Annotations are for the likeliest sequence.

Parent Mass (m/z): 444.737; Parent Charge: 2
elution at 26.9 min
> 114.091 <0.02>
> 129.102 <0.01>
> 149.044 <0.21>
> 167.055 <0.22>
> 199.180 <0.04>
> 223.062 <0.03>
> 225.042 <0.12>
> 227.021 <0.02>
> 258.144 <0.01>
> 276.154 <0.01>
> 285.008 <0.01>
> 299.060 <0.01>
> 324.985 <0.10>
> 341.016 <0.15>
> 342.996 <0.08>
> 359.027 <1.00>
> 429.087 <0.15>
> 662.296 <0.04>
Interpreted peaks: {"y1-H2O": 129.102, "a2": 199.180, "y2-H2O": 258.144, "y2": 276.154, "y6": 662.296}
First choice: LIAEADEK (strong, 90%)
Intensity explained: 5%; Bonds covered: 2 of 7; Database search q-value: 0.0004; Measured neutral mass: 887.459 Da; Residues whose order the peaks leave open: A3-D6, E7-K8

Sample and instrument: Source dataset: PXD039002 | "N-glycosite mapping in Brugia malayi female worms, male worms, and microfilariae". The sample was sourced from Brugia malayi. Peptides were produced with trypsin as the protease. Instrument = Q Exactive; fragmentation = HCD.